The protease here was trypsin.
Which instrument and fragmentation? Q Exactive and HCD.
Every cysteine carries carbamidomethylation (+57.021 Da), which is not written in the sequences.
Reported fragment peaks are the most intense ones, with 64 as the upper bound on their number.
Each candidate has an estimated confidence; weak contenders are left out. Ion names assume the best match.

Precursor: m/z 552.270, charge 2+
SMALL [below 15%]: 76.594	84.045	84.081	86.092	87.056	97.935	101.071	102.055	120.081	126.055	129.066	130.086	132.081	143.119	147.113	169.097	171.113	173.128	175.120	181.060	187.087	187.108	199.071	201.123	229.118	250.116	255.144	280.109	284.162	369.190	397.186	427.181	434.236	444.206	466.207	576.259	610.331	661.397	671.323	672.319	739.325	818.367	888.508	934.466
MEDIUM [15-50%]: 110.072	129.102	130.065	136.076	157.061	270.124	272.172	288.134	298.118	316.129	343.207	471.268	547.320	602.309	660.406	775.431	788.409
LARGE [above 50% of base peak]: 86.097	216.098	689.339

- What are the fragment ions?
  84.045 (imm(E-H2O)); 101.071 (imm(Q)); 102.055 (a1); 175.120 (y1); 255.144 (y2-NH3); 272.172 (y2); 288.134 (a2); 298.118 (b2-H2O); 316.129 (b2); 343.207 (y3); 397.186 (b3-H2O); 471.268 (y4); 602.309 (y5); 671.323 (y6-H2O); 672.319 (y6-NH3); 689.339 (y6); 788.409 (y7)

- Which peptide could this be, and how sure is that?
  EWVSMQAPR (99%)

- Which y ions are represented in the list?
  y1, y2, y3, y4, y5, y6 and y7.

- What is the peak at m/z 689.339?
  What appears at m/z 689.339 is y6, namely the last 6 residues (SMQAPR), charge 1+.

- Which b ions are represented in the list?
  b2.

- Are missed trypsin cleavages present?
  It has none.